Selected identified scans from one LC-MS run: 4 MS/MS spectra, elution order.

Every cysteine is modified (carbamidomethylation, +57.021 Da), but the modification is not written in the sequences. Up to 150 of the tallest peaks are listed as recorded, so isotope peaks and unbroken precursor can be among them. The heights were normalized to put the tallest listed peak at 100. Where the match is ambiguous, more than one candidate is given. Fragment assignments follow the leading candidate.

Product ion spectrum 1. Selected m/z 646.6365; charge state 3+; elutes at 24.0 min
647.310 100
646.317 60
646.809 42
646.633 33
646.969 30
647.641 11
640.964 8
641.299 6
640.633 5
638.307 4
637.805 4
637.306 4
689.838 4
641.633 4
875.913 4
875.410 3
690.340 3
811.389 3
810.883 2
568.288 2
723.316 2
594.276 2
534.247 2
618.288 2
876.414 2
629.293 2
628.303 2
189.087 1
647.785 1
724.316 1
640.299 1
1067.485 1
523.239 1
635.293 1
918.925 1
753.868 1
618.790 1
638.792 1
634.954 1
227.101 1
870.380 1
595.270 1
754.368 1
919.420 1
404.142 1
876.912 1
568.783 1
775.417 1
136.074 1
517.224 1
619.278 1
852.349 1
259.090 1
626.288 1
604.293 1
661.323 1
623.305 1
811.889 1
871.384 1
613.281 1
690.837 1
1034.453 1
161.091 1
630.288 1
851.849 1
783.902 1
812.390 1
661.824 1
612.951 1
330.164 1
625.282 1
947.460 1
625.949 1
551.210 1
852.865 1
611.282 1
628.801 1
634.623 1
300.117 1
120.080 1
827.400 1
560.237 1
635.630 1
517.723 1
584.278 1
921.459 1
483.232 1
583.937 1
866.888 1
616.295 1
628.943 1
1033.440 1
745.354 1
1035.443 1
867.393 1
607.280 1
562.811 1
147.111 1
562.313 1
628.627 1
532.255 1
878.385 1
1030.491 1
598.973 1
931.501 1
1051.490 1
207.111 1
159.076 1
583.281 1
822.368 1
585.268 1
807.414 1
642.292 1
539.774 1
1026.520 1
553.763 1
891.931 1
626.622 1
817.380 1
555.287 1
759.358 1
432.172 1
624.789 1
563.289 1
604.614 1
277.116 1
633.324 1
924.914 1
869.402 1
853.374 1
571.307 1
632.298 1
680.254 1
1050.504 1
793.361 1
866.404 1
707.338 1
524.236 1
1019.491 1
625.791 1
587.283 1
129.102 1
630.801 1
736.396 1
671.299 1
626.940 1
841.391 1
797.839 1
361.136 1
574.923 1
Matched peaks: 147.111 is y_1 | 483.232 is y_9^2 | 539.774 is y_10^2 | 568.288 is y_11^2 | 661.323 is y_12^2 | 689.838 is y_13^2 | 753.868 is y_14^2 | 810.883 is y_15^2 | 875.410 is y_16^2 | 918.925 is y_17^2 | 612.951 is y_17^3 | 189.087 is b_2 | 432.172 is b_4 | 560.237 is b_5 | 129.102 is y_1-18 | 947.460 is y_9-18 | 745.354 is y_14-17^2 | 866.404 is y_16-18^2 | 866.888 is y_16-17^2 | 300.117 is b_3-18 | 161.091 is a_2 | 640.633 is p-18^3 | 640.964 is p-17^3 | 646.633 is p^3 | 613.281 is y_17^3 isotope | 641.299 is p-17^3 isotope | 641.633 is p-17^3 2nd isotope | 646.969 is p^3 isotope | 661.824 is y_12^2 isotope | 690.340 is y_13^2 isotope | 690.837 is y_13^2 2nd isotope | 754.368 is y_14^2 isotope | 811.389 is y_15^2 isotope | 811.889 is y_15^2 2nd isotope | 812.390 is y_15^2 3rd isotope | 867.393 is y_16-17^2 isotope | 875.913 is y_16^2 isotope | 876.414 is y_16^2 2nd isotope | 876.912 is y_16^2 3rd isotope | 919.420 is y_17^2 isotope
Possible peptides:
  TSENQGWGLGTNSSESRK (near certain)
PTMs: none
Theoretical neutral mass: 1936.8875 Da
Error: +0.1 ppm
Neutral mass: 1936.888 Da

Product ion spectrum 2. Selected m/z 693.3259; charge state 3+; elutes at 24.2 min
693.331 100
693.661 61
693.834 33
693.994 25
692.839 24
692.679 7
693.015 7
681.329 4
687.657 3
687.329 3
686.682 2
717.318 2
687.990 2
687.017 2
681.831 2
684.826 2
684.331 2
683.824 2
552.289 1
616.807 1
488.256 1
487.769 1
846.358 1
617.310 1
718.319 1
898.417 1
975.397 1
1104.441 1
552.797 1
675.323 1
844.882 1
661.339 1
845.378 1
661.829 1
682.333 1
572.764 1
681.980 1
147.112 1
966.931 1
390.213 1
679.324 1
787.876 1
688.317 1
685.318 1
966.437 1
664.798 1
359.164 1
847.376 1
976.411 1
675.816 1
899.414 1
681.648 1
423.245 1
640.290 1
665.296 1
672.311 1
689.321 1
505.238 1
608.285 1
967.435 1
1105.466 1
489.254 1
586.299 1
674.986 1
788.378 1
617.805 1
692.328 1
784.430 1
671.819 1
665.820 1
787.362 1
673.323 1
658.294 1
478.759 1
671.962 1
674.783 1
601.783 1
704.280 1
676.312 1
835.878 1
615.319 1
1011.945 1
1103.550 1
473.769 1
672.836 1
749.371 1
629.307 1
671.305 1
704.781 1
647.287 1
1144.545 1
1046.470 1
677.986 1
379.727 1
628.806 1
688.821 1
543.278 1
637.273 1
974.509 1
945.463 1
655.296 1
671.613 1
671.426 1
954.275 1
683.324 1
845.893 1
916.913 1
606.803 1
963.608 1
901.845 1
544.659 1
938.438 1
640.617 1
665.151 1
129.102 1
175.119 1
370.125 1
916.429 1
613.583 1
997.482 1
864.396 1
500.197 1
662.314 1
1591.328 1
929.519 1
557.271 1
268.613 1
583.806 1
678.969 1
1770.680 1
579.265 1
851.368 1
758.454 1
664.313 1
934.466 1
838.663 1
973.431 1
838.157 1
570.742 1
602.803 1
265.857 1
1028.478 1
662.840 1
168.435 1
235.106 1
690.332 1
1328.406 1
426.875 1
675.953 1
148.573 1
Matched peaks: 147.112 is y_1 | 390.213 is y_3 | 505.238 is y_4 | 717.318 is y_6 | 359.164 is y_6^2 | 846.358 is y_7 | 975.397 is y_8 | 1104.441 is y_9 | 704.280 is y_12^2 | 671.426 is b_6 | 758.454 is b_7 | 379.727 is b_7^2 | 423.245 is b_8^2 | 974.509 is b_9 | 487.769 is b_9^2 | 1103.550 is b_10 | 552.289 is b_10^2 | 616.807 is b_11^2 | 681.329 is b_12^2 | 787.362 is b_14^2 | 844.882 is b_15^2 | 966.437 is b_17^2 | 129.102 is y_1-18 | 966.931 is y_17-17^2 | 478.759 is b_9-18^2 | 543.278 is b_10-18^2 | 608.285 is b_11-17^2 | 835.878 is b_15-18^2 | 864.396 is b_16-18^2 | 687.329 is p-18^3 | 617.310 is b_11^2 isotope | 681.831 is b_12^2 isotope | 682.333 is b_12^2 2nd isotope | 704.781 is y_12^2 isotope | 718.319 is y_6 isotope | 845.378 is b_15^2 isotope | 967.435 is y_17-17^2 isotope
Possible peptides:
  KRSLSVSSEEEEPDDGWK (near certain)
PTMs: none
Theoretical neutral mass: 2076.9600 Da
Error: -2.0 ppm
Neutral mass: 2076.956 Da

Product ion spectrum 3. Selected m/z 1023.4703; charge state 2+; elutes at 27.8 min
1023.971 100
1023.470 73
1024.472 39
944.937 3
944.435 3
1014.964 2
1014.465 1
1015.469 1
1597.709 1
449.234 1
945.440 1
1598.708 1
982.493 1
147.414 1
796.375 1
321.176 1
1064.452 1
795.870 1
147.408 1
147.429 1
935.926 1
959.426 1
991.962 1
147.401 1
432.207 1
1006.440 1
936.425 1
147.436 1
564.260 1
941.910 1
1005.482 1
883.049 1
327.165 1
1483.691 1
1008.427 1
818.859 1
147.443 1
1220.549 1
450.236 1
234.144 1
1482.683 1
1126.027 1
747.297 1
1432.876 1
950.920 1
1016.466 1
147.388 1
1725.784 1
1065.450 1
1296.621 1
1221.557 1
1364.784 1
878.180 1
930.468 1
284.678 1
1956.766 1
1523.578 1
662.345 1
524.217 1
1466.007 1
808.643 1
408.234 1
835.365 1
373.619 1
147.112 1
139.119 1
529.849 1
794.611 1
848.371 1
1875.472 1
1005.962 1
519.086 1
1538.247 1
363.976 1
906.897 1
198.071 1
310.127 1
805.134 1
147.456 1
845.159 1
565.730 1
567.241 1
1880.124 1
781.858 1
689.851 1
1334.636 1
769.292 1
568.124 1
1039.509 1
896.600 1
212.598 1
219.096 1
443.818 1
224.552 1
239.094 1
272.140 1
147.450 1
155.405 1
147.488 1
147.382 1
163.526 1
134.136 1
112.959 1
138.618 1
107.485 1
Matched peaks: 147.112 is y_1 | 234.144 is y_2 | 321.176 is y_3 | 449.234 is y_4 | 564.260 is y_5 | 1064.452 is y_9 | 1220.549 is y_10 | 795.870 is y_13^2 | 944.435 is y_16^2 | 327.165 is b_4 | 982.493 is b_9 | 1039.509 is b_10 | 1482.683 is b_13 | 1597.709 is b_14 | 1725.784 is b_15 | 906.897 is b_16^2 | 432.207 is y_4-17 | 524.217 is y_9-17^2 | 935.926 is y_16-17^2 | 567.241 is b_6-18 | 941.910 is b_17-17^2 | 1014.465 is p-18^2 | 1014.964 is p-17^2 | 1023.470 is p^2 | 450.236 is y_4 isotope | 796.375 is y_13^2 isotope | 936.425 is y_16-17^2 isotope | 944.937 is y_16^2 isotope | 945.440 is y_16^2 2nd isotope | 1015.469 is p-17^2 isotope | 1023.971 is p^2 isotope | 1024.472 is p^2 2nd isotope | 1065.450 is y_9 isotope | 1221.557 is y_10 isotope | 1483.691 is b_13 isotope | 1598.708 is b_14 isotope
Possible peptides:
  SAPAEEQLRGPCWDQSSK (near certain)
PTMs: only the fixed ones
Theoretical neutral mass: 2044.9273 Da
Error: -0.6 ppm
Neutral mass: 2044.926 Da

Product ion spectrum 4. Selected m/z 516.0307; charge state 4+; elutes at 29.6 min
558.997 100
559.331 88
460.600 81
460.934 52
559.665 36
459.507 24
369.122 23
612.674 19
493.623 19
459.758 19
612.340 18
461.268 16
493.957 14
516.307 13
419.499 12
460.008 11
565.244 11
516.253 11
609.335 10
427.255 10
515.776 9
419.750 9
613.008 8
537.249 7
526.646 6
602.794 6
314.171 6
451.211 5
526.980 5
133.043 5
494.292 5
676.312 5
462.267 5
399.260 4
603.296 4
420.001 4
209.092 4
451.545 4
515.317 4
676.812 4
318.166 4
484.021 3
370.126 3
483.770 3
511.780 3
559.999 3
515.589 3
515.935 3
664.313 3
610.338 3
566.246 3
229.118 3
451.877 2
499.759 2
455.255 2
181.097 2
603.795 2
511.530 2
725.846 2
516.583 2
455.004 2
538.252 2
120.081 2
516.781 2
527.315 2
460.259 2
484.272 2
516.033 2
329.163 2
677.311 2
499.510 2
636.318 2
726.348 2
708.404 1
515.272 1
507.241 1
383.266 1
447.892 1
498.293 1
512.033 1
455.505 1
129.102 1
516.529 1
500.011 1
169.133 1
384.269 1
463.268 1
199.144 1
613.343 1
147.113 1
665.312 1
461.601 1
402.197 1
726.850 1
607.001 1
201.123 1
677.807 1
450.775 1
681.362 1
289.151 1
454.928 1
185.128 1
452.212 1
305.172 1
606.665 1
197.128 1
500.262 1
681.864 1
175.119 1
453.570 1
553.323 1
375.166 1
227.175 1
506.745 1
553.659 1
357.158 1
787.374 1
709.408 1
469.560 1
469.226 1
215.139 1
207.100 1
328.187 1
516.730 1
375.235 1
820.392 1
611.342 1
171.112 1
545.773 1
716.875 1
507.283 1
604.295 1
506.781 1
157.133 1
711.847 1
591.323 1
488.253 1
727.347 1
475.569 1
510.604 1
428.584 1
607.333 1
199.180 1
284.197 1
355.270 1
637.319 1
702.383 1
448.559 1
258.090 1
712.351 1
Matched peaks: 175.119 is y_1 | 450.775 is y_8^2 | 460.600 is y_12^3 | 493.623 is y_13^3 | 526.646 is y_14^3 | 558.997 is y_15^3 | 419.499 is y_15^4 | 612.340 is y_16^3 | 459.507 is y_16^4 | 483.770 is y_17^4 | 506.781 is y_9-17^2 | 209.092 is b_2-18 | 369.122 is b_3-18 | 565.244 is b_5-18 | 664.313 is b_6-18 | 511.530 is p-18^4 | 516.033 is p^4 | 157.133 is int LA-28 | 169.133 is int PV-28 | 185.128 is int LA | 197.128 is int PV | 199.144 is int VV | 201.123 is int SI | 258.090 is int PC | 357.158 is int CPV | 133.043 is Imm-C(cam) | 370.126 is b_3-18 isotope | 419.750 is y_15^4 isotope | 420.001 is y_15^4 2nd isotope | 459.758 is y_16^4 isotope | 460.008 is y_16^4 2nd isotope | 460.259 is y_16^4 3rd isotope | 460.934 is y_12^3 isotope | 461.268 is y_12^3 2nd isotope | 461.601 is y_12^3 3rd isotope | 484.021 is y_17^4 isotope | 484.272 is y_17^4 2nd isotope | 493.957 is y_13^3 isotope | 494.292 is y_13^3 2nd isotope | 507.283 is y_9-17^2 isotope | 511.780 is p-18^4 isotope | 512.033 is p-18^4 2nd isotope | 526.980 is y_14^3 isotope | 527.315 is y_14^3 2nd isotope | 559.331 is y_15^3 isotope | 559.665 is y_15^3 2nd isotope | 559.999 is y_15^3 3rd isotope | 566.246 is b_5-18 isotope | 612.674 is y_16^3 isotope | 613.008 is y_16^3 2nd isotope | 613.343 is y_16^3 3rd isotope | 665.312 is b_6-18 isotope
Possible peptides:
  EPCPVVPPREASIRNLAR (very likely)
PTMs: only the fixed ones
Theoretical neutral mass: 2060.0949 Da
Error: -0.6 ppm
Neutral mass: 2060.094 Da

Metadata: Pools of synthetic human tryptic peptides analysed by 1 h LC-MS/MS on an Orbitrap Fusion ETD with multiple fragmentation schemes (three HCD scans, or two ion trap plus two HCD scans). Recorded for this sample: run type: standard. Acquired with HCD fragmentation. Material: synthetic peptides.